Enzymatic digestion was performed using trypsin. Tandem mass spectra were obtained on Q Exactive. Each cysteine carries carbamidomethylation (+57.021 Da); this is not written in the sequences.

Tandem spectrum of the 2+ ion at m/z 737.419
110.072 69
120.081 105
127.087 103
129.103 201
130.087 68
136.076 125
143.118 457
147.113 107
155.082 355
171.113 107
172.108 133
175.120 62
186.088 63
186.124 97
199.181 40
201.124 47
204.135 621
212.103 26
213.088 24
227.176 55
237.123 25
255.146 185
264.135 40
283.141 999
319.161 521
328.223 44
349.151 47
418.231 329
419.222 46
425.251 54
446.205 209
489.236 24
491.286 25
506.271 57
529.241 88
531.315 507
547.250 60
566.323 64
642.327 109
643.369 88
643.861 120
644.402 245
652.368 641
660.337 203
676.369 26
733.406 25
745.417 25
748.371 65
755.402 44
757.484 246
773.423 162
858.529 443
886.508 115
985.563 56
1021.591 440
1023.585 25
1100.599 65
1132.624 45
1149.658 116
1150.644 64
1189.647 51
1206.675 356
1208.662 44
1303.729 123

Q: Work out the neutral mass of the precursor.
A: 1472.823 Da, i.e. (m/z − 1.00728) × 2.

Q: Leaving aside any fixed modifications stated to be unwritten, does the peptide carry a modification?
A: None.

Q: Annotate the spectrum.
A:
| m/z | ion |
|---|---|
| 147.113 | y1 +K |
| 204.135 | y2 +G |
| 319.161 | y3 +D |
| 418.231 | y4 +V |
| 531.315 | y5 +L |
| 644.402 | y6 +I |
| 757.484 | y7 +L |
| 858.529 | y8 +T |
| 1021.591 | y9 +Y |
| 1149.658 | y10 +Q |
| 1206.675 | y11 +G |
| 1303.729 | y12 +P |
| 652.368 | y12++ |
| 171.113 | b2 +GL |
| 129.103 | y1-H2O |
| 130.087 | y1-NH3 |
| 186.124 | y2-H2O |
| 1132.624 | y10-NH3 |
| 566.323 | y10-H2O++ |
| 1189.647 | y11-NH3 |
| 643.369 | y12-H2O++ |
| 643.861 | y12-NH3++ |
| 143.118 | a2 |
| 127.087 | int PG-CO |
| 155.082 | int PG |
| 186.088 | int GQ |
| 199.181 | int LI-CO |
| 227.176 | int LI |
| 283.141 | int PGQ |
| 328.223 | int TLI |
| 349.151 | int GQY |
| 446.205 | int PGQY |
| 491.286 | int YTLI |
| 547.250 | int PGQYT |
| 660.337 | int PGQYTL |
| 136.076 | imm(Y) |

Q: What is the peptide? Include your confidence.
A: GLPGQYTLILVDGK, 99%

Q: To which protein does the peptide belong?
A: TonB-dependent receptor (Pden_2046, A1B3P4), residues 108 to 121.

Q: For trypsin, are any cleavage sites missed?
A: Zero missed sites.